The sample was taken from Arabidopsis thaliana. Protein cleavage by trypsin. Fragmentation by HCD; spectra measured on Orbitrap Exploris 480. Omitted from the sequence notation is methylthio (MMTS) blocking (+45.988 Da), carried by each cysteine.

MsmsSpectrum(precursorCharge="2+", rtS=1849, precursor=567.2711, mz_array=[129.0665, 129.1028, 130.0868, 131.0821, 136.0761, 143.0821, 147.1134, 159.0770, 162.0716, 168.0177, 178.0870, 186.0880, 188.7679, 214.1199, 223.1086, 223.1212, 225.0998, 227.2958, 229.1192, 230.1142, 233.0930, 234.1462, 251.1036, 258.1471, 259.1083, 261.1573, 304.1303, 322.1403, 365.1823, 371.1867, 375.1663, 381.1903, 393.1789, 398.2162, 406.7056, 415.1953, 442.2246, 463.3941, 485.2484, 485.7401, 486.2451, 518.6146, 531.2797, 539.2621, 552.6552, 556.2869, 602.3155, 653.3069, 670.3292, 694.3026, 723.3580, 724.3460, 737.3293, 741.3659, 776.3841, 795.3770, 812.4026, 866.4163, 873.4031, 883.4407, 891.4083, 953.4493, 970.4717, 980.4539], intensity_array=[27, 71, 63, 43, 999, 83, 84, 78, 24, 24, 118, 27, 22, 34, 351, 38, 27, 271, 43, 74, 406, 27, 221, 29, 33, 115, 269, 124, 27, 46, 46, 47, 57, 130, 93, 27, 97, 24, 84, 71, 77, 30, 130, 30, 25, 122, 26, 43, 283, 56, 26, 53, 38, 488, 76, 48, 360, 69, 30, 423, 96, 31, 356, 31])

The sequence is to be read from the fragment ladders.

Given a precursor m/z of 567.2711 and a charge of 2+, the neutral mass equals 1132.528 Da.

Reading the y ions from the C-terminus, with water plus a proton (19.018) as the start:
y1 147.1134: +128.0956 = K
y2 261.1573: +114.0439 = N
y3 398.2162: +137.0589 = H
y4 485.2484: +87.0322 = S
y5 556.2869: +71.0385 = A
y6 670.3292: +114.0423 = N
y7 741.3659: +71.0367 = A
y8 812.4026: +71.0367 = A
y9 883.4407: +71.0381 = A
y10 970.4717: +87.0310 = S
Difference between MH+ and the last y ion: 163.06 = Y

b series | from N-terminus | start H+ (1.007):
b2 251.1036: +250.0963 = perhaps S + Y (order unknown)
b3 322.1403: +71.0367 = A
b4 393.1789: +71.0386 = A

The peptide comes out as YSAAANASHNK, calculated mass 1132.526 Da.

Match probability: 99%
Annotation: 129.1028 = y1-H2O | 130.0868 = y1-NH3 | 131.0821 = internal SA-CO | 136.0761 = Imm-Y | 143.0821 = internal AA | 147.1134 = y1 | 159.0770 = internal SA | 186.0880 = internal AN | 214.1199 = internal AAA | 223.1086 = a2 | 225.0998 = internal SH | 230.1142 = internal SAA | 233.0930 = b2-H2O | 251.1036 = b2 | 261.1573 = y2 | 304.1303 = b3-H2O | 322.1403 = b3 | 365.1823 = a4 | 371.1867 = y7²⁺ | 375.1663 = b4-H2O | 381.1903 = y3-NH3 | 393.1789 = b4 | 398.2162 = y3 | 406.7056 = y8²⁺ | 442.2246 = y9²⁺ | 485.2484 = y4 | 485.7401 = y10²⁺ | 486.2451 = y10²⁺+i | 539.2621 = y5-NH3 | 556.2869 = y5 | 653.3069 = y6-NH3 | 670.3292 = y6 | 723.3580 = y7-H2O | 724.3460 = y7-NH3 | 741.3659 = y7 | 795.3770 = y8-NH3 | 812.4026 = y8 | 866.4163 = y9-NH3 | 883.4407 = y9 | 953.4493 = y10-NH3 | 970.4717 = y10